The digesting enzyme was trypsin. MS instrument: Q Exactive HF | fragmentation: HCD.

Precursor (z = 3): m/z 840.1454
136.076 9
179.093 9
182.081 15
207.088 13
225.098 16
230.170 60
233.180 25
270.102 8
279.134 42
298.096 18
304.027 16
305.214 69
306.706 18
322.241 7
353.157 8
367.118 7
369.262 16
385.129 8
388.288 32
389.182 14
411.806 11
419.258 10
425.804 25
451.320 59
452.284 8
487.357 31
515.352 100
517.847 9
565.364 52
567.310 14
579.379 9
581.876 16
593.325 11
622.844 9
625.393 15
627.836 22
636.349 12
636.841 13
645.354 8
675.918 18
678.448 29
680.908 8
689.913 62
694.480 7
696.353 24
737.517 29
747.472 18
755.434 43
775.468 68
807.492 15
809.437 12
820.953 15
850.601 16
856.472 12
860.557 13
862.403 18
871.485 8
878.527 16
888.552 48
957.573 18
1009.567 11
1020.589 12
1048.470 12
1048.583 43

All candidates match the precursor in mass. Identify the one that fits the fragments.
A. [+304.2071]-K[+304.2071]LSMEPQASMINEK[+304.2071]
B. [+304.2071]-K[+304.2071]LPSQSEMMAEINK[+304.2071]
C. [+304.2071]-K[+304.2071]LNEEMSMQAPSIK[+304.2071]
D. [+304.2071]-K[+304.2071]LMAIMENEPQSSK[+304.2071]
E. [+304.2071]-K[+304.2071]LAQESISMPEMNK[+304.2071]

Answer B: [+304.2071]-K[+304.2071]LPSQSEMMAEINK[+304.2071]. The matched b and y ions number 7 for A, 17 for B, 5 for C, 6 for D and 6 for E.

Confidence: secure
Peak annotations: 305.21 = tag ion, 369.26 = b(1)^2+, 425.80 = b(2)^2+, 451.32 = y(1), 517.85 = b(4)^2+, 565.36 = y(2), 581.88 = b(5)^2+, 625.39 = b(6)^2+, 678.45 = y(3), 680.91 = b(7)-H2O^2+, 689.91 = b(7)^2+, 737.52 = b(1), 755.43 = b(8)^2+, 807.49 = y(4), 820.95 = b(9)^2+, 850.60 = b(2), 856.47 = b(10)^2+, 878.53 = y(5), 1009.57 = y(6)